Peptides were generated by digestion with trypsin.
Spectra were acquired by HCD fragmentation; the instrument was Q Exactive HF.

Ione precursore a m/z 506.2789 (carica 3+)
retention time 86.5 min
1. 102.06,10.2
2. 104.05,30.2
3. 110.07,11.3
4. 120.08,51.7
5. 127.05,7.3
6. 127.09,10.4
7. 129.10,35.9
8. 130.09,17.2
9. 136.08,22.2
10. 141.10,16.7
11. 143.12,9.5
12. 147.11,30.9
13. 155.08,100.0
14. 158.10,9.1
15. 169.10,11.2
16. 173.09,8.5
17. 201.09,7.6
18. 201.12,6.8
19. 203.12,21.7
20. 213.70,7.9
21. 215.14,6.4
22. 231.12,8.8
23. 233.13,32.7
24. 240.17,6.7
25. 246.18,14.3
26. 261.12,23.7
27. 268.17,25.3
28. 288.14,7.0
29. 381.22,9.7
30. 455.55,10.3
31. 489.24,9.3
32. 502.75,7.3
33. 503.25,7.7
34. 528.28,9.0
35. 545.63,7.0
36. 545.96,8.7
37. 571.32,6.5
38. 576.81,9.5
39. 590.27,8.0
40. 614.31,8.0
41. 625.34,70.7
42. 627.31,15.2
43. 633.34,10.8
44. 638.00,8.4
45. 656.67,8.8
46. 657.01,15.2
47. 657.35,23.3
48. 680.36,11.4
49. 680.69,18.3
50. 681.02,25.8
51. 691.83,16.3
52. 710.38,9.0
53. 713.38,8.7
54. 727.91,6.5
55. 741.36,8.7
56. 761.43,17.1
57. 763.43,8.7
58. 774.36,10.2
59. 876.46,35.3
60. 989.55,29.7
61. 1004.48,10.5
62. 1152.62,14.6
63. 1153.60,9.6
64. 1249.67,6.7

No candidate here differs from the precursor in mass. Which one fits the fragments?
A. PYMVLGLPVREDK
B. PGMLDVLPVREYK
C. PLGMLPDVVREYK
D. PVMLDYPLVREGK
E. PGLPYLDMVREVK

E (PGLPYLDMVREVK).

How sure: 99%
What each peak is: 147.11 [y1]; 246.18 [y2]; 761.43 [y6]; 381.22 [y6^2]; 876.46 [y7]; 989.55 [y8]; 1152.62 [y9]; 576.81 [y9^2]; 1249.67 [y10]; 625.34 [y10^2]; 710.38 [y12^2]; 155.08 [b2]; 268.17 [b3]; 528.28 [b5]; 129.10 [y1-H2O]; 130.09 [y1-NH3]; 127.09 [a2]; 240.17 [a3]; 203.12 [int(MV-CO)]; 231.12 [int(MV)]; 233.13 [int(PY-CO)]; 261.12 [int(PY)]; 489.24 [int(PYLD)]; 102.06 [E immonium]; 104.05 [M immonium]; 136.08 [Y immonium]